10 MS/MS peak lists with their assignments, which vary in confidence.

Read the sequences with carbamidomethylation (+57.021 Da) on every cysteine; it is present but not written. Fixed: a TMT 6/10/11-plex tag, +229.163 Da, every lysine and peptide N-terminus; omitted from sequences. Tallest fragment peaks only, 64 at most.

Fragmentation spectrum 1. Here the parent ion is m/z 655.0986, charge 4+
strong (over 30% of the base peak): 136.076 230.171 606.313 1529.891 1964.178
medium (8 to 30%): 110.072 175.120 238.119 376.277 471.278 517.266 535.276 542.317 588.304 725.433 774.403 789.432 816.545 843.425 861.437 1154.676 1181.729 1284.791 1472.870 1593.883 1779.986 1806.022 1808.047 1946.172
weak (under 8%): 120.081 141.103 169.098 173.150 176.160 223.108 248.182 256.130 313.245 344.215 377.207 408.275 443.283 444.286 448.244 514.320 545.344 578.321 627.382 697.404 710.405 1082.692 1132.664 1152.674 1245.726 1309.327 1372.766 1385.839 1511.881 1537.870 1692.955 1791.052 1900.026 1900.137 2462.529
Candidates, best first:
1) M[Oxidation]ASAPASYGSTTTKPM[Oxidation]GLLSR (almost certain, 99%)
Fragment matches:
whole tag 230.171
b4 606.313
imm(Y) 136.076
y13-CH4SO 1529.891
y7-CH4SO 725.433
y1 175.120
b4-CH4SO 542.317
y13 1593.883
y10-CH4SO 1284.791
y12-CH4SO 1472.870
b3 535.276
internal SAP-H2O 238.119
b3-H2O 517.266
y7 789.432
b6 774.403
b7 861.437
b3-CH4SO 471.278
y15-CH4SO 1779.986
b4-H2O 588.304
b7-H2O 843.425
y14-CH4SO 1692.955
y11-CH4SO 1385.839
a4 578.321
b6-CH4SO 710.405
internal SAP 256.130
y8-CH4SO 1082.692
b1 377.207
b2 448.244
y5 545.344

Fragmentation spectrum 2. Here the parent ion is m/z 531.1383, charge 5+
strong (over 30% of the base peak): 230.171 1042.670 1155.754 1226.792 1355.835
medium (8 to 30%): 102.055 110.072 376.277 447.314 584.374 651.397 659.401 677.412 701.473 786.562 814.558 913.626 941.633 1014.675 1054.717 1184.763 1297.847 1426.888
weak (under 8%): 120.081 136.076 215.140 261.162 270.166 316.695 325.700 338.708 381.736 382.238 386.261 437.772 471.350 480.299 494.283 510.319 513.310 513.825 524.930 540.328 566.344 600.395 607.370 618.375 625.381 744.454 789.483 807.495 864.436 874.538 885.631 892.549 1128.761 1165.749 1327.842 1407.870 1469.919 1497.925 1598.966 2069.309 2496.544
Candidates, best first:
1) KNLVELAELELKHAK (almost certain, 99%)
Fragment matches:
b5 1042.670
b6 1155.754
b8 1355.835
b7 1226.792
whole tag 230.171
y3 584.374
y2 447.314
b4 913.626
y5 1054.717
b3 814.558
y4 941.633
imm(H) 110.072
y1 376.277
imm(E) 102.055
a3 786.562
a5 1014.675
b2 701.473
a4 885.631
y8-H2O 1407.870
a8 1327.842
internal ELK 600.395
y6-H2O 1165.749
internal LK 471.350

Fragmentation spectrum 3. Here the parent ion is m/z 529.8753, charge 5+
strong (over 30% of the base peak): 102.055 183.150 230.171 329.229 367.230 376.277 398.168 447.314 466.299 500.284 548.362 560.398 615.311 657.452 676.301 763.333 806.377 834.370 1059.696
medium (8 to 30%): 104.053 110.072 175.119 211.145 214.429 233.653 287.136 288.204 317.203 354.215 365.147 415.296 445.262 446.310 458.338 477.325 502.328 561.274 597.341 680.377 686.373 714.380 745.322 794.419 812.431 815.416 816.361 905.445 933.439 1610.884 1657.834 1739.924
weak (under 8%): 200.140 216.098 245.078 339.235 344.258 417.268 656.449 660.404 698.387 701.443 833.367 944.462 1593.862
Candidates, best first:
1) SDLEMQYETLQEELM[Oxidation]ALK (about even, 55%)
2) SDLEM[Oxidation]QYETLQEELMALK (less likely, 35%)
The peaks do not settle the modification site.
Fragment matches (top candidate):
whole tag 230.171
y1 376.277
y3 560.398
imm(E) 102.055
imm(M) 104.053
b1 317.203

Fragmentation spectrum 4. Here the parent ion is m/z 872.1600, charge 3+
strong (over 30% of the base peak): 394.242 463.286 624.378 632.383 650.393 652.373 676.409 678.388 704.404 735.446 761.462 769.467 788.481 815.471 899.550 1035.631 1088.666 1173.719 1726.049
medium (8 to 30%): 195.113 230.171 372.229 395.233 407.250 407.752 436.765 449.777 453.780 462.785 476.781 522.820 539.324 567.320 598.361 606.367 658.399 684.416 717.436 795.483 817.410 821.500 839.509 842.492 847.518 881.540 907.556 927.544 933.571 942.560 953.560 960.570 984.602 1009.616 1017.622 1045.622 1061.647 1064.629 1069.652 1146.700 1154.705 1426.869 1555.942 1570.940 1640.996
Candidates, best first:
1) LCEQGINPEALSSVIKELR (about even, 60%)
Fragment matches:
y14²⁺ 899.550
whole tag 230.171
b5 817.410
y12 1570.940

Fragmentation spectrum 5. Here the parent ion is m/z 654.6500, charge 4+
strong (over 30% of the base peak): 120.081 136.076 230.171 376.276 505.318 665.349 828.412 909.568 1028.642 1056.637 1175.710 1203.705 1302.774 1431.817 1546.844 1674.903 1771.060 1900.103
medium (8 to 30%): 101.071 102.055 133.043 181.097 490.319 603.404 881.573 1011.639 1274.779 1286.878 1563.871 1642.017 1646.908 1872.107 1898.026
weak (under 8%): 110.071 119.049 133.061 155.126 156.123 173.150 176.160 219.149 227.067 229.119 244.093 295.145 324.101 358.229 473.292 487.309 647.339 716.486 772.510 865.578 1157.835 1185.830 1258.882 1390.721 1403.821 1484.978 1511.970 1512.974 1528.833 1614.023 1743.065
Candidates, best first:
1) KGAKLTPEEEEILNK (almost certain, 99%)
Fragment matches:
y1 376.276
whole tag 230.171
b11 1900.103
b10 1771.060
y2 490.319
b9 1642.017
b6 1286.878
y3 603.404
imm(E) 102.055
a11 1872.107
b5 1185.830
a9 1614.023
a6 1258.882
a8 1484.978
a10 1743.065
b8 1512.974
y4 716.486
y2-NH3 473.292
a5 1157.835

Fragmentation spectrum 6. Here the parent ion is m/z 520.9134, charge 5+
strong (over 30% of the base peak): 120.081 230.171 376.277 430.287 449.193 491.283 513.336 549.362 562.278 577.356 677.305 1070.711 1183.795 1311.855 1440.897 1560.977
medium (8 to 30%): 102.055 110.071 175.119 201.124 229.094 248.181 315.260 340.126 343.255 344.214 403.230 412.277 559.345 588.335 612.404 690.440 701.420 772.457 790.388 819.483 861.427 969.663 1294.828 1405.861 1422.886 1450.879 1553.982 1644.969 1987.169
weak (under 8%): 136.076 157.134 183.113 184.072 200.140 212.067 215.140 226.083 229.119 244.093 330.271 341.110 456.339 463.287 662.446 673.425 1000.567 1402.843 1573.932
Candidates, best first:
1) ISFLENNLEQLTKVHK (almost certain, 99%)
Fragment matches:
b3 577.356
whole tag 230.171
b2 430.287
y5 1070.711
y2 513.336
y6 1183.795
y8 1440.897
y1 376.277
imm(F) 120.081
a3 549.362
y7 1311.855
b4 690.440
y8-H2O 1422.886
y7-NH3 1294.828
b1 343.255
y4 969.663
imm(E) 102.055
b3-H2O 559.345
y9 1553.982
y3 612.404
b5 819.483
imm(H) 110.071
b2-H2O 412.277
internal NN 229.094
a1 315.260
internal EN-H2O 226.083
internal LT 215.140
internal EN 244.093
a4 662.446

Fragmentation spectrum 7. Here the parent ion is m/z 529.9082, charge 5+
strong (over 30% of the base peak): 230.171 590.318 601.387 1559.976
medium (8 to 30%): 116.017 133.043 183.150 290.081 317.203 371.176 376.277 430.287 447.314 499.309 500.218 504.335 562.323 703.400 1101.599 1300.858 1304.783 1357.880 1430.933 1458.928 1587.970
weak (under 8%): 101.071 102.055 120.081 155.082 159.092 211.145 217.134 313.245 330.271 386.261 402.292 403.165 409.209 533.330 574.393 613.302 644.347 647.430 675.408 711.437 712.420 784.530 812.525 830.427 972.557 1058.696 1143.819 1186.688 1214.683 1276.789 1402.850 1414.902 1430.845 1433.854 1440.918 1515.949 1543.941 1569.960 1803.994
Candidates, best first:
1) SLCIPFKPLCELQPGAK (almost certain, 99%)
Fragment matches:
y4 601.387
b3 590.318
whole tag 230.171
y2 447.314
y3 504.335
b2 430.287
b7 1304.783
y1 376.277
imm(C(cam)) 133.043
a3 562.323
b1 317.203
internal IP-CO 183.150
internal CE 290.081
b4 703.400
internal PLCE 500.218
internal CIP 371.176
internal IP 211.145
y5-NH3 712.420
a7 1276.789
imm(Q) 101.071
internal LCE 403.165
a2 402.292
internal PFKPLC 972.557
imm(E) 102.055
internal PFKPL 812.525
internal PG 155.082
a4 675.408
imm(F) 120.081
b11 1803.994
internal PLCEL 613.302

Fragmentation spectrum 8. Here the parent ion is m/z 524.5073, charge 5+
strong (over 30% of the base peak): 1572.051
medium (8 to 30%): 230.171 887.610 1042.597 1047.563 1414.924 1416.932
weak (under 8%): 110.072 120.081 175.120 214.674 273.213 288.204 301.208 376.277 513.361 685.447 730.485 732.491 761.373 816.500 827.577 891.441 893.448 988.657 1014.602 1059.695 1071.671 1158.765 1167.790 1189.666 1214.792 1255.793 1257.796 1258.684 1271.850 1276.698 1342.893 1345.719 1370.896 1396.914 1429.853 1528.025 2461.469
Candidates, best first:
1) DKGGPEFSSALKNSHK (highly likely, 90%)
Fragment matches:
whole tag 230.171
b6 1042.597
b4 816.500
y1 376.277
imm(F) 120.081
a6 1014.602
imm(H) 110.072
b7 1189.666
y7 1255.793
y5 1071.671
b8 1276.698
y9 1429.853
b9-H2O 1345.719
b8-H2O 1258.684

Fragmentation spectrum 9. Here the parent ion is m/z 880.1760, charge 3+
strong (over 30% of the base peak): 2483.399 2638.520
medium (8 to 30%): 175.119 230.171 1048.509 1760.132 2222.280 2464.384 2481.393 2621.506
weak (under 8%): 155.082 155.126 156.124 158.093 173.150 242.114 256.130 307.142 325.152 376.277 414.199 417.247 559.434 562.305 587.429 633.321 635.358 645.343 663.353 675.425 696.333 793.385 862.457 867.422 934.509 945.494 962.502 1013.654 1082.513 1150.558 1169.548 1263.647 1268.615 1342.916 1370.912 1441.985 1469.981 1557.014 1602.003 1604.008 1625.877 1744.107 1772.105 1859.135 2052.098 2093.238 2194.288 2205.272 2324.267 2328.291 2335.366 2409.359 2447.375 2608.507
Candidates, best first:
1) KGLGAQKVSSQSFSEIER (almost certain, 99%)
Fragment matches:
precursor 2638.520
whole tag 230.171
y1 175.119
b15 2222.280
b7 1370.912
y10 1169.548
b1 587.429
y3 417.247
y17 2052.098
a7 1342.916
b8 1469.981
b12 1859.135
a8 1441.985
b11 1772.105
y11 1268.615
b14 2093.238
a15 2194.288
a11 1744.107
b15-NH3 2205.272
y9 1082.513
b16 2335.366
y7 867.422
b6 1013.654
y12 1625.877
a1 559.434
b9 1557.014
b17-NH3 2447.375
y1-NH3 158.093
y5 633.321

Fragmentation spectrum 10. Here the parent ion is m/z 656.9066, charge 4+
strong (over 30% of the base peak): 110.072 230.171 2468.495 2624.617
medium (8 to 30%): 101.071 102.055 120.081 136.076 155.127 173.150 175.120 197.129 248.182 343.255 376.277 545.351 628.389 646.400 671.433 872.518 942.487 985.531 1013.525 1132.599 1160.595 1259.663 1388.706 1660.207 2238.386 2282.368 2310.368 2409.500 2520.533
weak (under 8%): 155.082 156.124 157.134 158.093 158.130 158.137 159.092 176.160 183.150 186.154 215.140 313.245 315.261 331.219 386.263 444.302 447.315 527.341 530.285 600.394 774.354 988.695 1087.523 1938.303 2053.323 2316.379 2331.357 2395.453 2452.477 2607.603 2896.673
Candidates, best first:
1) LHELNQKWEALKAK (highly likely, 90%)
Fragment matches:
precursor 2624.617
whole tag 230.171
imm(H) 110.072
y1 376.277
imm(E) 102.055
y13 2282.368
b1 343.255
imm(Q) 101.071
a1 315.261
y5 988.695
y2 447.315
imm(W) 159.092

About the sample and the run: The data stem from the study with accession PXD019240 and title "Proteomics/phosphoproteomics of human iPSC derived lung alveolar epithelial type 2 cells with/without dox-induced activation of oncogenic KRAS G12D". The sample material stems from Homo sapiens. Protease used: trypsin. Instrument | Q Exactive HF-X. The peak lists were processed by MaxQuant, which moves fragments of known charge to their 1+ m/z.